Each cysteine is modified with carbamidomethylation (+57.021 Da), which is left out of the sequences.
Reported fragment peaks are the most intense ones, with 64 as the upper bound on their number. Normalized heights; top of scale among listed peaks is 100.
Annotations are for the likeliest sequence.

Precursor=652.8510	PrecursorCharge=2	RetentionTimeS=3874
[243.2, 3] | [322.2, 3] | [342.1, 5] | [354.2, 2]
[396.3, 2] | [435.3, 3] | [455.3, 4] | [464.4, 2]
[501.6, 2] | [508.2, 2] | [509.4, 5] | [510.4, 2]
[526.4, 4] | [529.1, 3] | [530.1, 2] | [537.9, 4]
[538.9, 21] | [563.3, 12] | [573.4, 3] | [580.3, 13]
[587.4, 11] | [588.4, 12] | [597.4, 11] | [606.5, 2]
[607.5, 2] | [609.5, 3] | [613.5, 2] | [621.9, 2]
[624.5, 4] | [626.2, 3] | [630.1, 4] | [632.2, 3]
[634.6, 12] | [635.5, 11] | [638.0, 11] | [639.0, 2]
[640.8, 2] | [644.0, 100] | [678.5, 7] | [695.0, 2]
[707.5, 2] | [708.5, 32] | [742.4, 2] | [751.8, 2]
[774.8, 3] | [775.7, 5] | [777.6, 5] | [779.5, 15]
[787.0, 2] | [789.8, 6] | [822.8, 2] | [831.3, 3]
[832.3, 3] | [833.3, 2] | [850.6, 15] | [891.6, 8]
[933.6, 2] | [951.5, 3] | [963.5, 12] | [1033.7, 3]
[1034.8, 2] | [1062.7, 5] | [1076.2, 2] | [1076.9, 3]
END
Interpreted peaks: 322.2 = y2; 435.3 = y3; 538.9 = y9++; 563.3 = y4; 588.4 = y10++; 609.5 = b6-H2O; 644.0 = p-H2O++; 678.5 = y5; 742.4 = b7; 777.6 = y6; 891.6 = y7
Interpretation: EVGQNVDKIFR (99%)
Modified residues: none; Calculated monoisotopic mass: 1303.6884 Da; Mass error: -0.8 ppm; Bonds covered: 8 of 10; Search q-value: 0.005; Protein's organism: Staphylococcus aureus

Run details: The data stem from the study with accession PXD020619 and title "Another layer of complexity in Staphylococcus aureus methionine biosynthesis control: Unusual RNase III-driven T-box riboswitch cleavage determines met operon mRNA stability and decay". Material from Staphylococcus aureus subsp. aureus str. Newman was analysed. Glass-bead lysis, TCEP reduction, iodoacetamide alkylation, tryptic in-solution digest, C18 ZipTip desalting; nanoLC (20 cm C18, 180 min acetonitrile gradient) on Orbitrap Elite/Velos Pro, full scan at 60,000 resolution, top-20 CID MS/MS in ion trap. Peptides were produced with trypsin as the protease. Tandem mass spectra were obtained by CID. Expect fragment mass errors of up to 0.5 m/z.